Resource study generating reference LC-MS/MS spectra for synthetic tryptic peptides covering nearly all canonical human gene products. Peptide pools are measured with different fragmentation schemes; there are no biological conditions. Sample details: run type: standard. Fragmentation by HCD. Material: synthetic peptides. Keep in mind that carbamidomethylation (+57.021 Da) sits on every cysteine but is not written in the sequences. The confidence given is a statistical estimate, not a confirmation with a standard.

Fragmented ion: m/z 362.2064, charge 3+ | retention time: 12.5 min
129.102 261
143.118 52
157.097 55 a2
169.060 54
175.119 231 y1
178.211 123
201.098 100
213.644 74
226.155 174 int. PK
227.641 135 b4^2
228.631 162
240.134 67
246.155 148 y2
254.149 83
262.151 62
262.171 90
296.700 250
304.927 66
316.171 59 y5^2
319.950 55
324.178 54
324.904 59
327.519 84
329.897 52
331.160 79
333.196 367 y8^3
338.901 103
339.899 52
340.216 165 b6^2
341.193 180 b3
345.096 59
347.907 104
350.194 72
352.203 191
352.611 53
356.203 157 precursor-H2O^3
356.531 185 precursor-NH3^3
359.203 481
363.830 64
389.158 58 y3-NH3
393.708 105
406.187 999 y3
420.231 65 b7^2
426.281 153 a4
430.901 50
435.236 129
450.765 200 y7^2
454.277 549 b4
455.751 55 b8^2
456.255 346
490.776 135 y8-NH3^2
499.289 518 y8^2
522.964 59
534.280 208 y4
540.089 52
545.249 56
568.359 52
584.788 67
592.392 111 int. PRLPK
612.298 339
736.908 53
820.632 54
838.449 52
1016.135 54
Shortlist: {"SPRLPKCAR": "99%"}
Elemental formula: C45H81N17O12S
Intensity explained: 52%
Bond coverage: 8 of 8
Measured neutral mass: 1083.597 Da
Stretches of unproven order: none